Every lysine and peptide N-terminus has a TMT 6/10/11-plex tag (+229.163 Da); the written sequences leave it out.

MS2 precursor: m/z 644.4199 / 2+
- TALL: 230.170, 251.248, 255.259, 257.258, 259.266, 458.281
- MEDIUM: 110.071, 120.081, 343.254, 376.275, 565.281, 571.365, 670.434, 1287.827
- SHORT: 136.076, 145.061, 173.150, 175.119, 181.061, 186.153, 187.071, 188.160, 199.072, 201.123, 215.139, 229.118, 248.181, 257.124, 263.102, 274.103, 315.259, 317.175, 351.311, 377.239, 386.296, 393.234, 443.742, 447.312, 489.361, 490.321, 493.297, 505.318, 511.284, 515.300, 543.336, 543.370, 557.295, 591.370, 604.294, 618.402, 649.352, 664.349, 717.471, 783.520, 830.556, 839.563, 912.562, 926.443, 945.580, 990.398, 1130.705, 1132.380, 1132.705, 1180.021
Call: IDLVLQ(+0.98)K - 50%; else LDLVIQ(+0.98)K - 50%
Neutral mass: 1286.825 Da
Identified fragments (first sequence): 230.170: cleaved tag, 315.259: a1, 343.254: b1, 376.275: y1, 458.281: b2, 505.318: y2, 543.370: a3, 571.365: b3, 618.402: y3, 670.434: b4, 717.471: y4, 783.520: b5, 830.556: y5, 912.562: b6, 945.580: y6, 1287.827: p

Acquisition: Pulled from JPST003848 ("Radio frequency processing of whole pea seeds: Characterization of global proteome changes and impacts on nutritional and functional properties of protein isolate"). Sample organism: Lathyrus oleraceus subsp. oleraceus. Sample conditions: material: seed protein isolate. Protein digestion was performed with trypsin. Instrument for these spectra: Q Exactive.